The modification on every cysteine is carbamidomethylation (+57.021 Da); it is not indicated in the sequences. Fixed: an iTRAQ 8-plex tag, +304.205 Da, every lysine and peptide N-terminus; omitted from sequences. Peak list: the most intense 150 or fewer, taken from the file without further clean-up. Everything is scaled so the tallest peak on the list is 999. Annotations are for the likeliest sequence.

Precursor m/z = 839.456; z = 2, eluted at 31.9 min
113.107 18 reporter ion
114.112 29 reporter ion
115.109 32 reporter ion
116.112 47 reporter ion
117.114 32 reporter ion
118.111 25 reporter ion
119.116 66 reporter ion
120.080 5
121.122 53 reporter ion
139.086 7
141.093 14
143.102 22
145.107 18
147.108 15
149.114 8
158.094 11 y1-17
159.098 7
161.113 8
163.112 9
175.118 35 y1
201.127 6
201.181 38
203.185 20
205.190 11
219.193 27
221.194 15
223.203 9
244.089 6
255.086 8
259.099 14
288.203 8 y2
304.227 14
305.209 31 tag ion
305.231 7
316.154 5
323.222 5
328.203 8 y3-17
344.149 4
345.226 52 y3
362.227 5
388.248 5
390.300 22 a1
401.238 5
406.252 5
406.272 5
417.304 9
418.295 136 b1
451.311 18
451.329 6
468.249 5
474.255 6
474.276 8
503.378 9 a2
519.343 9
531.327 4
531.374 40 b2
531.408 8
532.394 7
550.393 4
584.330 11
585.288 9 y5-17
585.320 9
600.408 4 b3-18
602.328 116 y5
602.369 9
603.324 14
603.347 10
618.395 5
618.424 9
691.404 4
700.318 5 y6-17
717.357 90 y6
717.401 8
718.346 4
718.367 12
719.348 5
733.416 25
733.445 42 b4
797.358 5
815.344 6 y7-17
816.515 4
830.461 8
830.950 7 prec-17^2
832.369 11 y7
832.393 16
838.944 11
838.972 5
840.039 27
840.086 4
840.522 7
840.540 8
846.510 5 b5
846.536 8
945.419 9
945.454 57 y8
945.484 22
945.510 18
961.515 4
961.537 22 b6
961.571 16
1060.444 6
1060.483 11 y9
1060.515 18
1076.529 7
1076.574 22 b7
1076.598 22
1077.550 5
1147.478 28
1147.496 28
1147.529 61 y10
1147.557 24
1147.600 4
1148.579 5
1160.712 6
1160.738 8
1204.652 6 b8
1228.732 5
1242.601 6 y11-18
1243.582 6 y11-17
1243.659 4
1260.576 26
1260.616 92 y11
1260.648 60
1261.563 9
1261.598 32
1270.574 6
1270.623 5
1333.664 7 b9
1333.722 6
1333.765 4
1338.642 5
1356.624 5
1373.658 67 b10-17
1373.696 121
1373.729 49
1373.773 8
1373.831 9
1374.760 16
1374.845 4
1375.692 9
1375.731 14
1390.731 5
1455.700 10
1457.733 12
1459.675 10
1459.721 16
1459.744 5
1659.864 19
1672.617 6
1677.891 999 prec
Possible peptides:
#1 LLSDIDDQEGLR, probability 0.99
Formula: C64[13C]7H120N19[15N]O26 | Monoisotopic mass: 1676.8888 Da | Matched intensity: 63% | Bond coverage: 11 of 11

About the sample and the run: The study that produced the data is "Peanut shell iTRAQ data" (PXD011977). The sample material stems from Arachis hypogaea. Experimental condition: run type: fraction series; material: shell; extract: high-pH reversed-phase peptide fraction; itraq channels: mixed treatment conditions. Protein digestion was performed with trypsin. Instrument | TripleTOF 5600.